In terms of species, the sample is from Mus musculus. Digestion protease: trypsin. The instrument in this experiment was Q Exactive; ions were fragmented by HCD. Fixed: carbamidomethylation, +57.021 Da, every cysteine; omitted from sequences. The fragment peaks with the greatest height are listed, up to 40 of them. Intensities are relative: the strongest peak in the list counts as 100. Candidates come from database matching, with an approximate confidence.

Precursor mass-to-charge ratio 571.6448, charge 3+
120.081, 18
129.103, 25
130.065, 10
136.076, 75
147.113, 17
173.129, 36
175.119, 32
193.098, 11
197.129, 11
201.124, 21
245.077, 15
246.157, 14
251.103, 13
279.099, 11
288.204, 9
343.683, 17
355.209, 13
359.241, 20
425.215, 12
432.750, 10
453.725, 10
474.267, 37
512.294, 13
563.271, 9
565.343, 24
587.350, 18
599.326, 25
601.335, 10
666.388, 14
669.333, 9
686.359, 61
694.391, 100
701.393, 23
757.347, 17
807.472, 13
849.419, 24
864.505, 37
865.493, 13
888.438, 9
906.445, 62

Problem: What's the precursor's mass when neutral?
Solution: Taking the proton mass 1.00728 off the m/z and then multiplying by 3 gives 1711.913 Da.

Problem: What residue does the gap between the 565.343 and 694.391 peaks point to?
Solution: For a gap of 129.048, the match is glutamate (E), with residue mass 129.043.

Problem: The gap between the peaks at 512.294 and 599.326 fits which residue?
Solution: Subtraction gives 87.032, which matches the residue mass of serine (S) (87.032).

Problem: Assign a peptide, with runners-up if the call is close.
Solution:
1) RPTPLEIGYSSSHLR | 99%

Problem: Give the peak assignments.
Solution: 175.119 [y1] | 288.204 [y2] | 512.294 [y4] | 599.326 [y5] | 686.359 [y6] | 343.683 [y6++] | 849.419 [y7] | 425.215 [y7++] | 906.445 [y8] | 453.725 [y8++] | 355.209 [b3] | 565.343 [b5] | 694.391 [b6] | 807.472 [b7] | 432.750 [b8++] | 669.333 [y6-NH3] | 888.438 [y8-H2O] | 251.103 [internal-YS] | 136.076 [imm(Y)]

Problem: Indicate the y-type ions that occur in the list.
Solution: y1, y2, y4, y5, y6, y7 and y8.

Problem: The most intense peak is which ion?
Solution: m/z 694.391: b6, the first 6 residues (RPTPLE), charge 1+.